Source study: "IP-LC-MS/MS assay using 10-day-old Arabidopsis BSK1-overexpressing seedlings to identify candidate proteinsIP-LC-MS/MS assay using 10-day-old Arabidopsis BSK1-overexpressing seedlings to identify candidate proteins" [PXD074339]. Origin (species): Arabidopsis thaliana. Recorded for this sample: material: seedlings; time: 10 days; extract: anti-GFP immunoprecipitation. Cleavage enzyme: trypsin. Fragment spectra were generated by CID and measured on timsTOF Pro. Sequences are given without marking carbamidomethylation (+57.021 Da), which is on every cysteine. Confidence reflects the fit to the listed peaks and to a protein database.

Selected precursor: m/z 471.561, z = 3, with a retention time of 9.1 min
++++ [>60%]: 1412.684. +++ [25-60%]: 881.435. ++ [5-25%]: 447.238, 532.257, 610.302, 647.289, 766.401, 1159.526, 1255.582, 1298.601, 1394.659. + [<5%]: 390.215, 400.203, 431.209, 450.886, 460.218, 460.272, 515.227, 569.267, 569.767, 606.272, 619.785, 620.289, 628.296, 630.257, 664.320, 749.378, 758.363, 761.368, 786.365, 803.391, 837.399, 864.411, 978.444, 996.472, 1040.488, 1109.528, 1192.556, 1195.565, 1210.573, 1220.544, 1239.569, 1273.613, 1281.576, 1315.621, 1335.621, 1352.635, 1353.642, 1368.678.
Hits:
  PRYDDRYGNTR - very strong, 99%
Theoretical neutral mass: 1411.6593 Da | Explained intensity: 77% | Precursor neutral mass: 1411.661 Da | Stretches of unproven order: none
Assigned peaks: y3+ 390.215, b3-NH3+ 400.203, y4+ 447.238, b4-NH3+ 515.227, b4+ 532.257, b9++ 569.267, b9++ isotope 569.767, y5+ 610.302, b10++ 619.785, b5-NH3+ 630.257, b5+ 647.289, y6-NH3+ 749.378, y6+ 766.401, b6-NH3+ 786.365, b6+ 803.391, y7-NH3+ 864.411, y7+ 881.435, y8-H2O+ 978.444, y8+ 996.472, y9+ 1159.526, b10-H2O+ 1220.544, y10-NH3+ 1298.601, y10+ 1315.621, prec+ 1412.684